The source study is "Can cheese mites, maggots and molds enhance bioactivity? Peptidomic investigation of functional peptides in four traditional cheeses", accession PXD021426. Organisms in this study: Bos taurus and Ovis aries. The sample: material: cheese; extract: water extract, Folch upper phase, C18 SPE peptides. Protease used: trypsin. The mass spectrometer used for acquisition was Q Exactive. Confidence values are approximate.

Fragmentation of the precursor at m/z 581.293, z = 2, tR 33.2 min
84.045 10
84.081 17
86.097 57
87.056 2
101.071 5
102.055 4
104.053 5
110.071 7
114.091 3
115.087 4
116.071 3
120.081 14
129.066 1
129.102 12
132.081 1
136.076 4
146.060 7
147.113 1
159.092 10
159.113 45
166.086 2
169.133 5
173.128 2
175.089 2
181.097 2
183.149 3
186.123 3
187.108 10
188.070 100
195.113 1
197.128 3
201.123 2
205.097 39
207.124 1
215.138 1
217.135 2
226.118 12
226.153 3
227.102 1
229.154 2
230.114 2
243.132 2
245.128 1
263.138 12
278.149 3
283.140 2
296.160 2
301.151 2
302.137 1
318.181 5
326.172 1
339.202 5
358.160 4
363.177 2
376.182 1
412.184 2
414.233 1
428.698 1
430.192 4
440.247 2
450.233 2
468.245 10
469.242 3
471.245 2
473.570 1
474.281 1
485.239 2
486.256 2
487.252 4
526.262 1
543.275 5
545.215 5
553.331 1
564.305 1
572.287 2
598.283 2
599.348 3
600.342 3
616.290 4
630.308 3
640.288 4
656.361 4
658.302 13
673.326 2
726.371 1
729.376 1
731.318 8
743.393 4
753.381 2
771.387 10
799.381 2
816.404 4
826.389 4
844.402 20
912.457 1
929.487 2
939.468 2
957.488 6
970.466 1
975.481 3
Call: SVDGKEDLIW (confidence 99%)
Modified residues: none
Formula: C52H80N12O18
Calculated monoisotopic mass: 1160.5714 Da
Explained intensity: 45%
Cleavages seen: 7 of 9
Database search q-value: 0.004
Measured neutral mass: 1160.571 Da
Cleavage: one end was not made by the enzyme
What each peak is: 84.045 = immonium E-H2O, 84.081 = immonium K-NH3, 86.097 = immonium L/I, 102.055 = immonium E, 159.092 = immonium W, 159.113 = a2, 187.108 = b2, 205.097 = y1, 301.151 = DGK internal, 302.137 = b3, 318.181 = y2, 358.160 = EDL internal, 430.192 = DGKE internal, 469.242 = b5-H2O, 471.245 = EDLI internal, 486.256 = KEDL internal, 487.252 = b5, 572.287 = prec-H2O++, 598.283 = b6-H2O, 616.290 = b6, 731.318 = b7, 816.404 = a8, 826.389 = b8-H2O, 844.402 = b8, 929.487 = a9, 939.468 = b9-H2O, 957.488 = b9, 975.481 = y8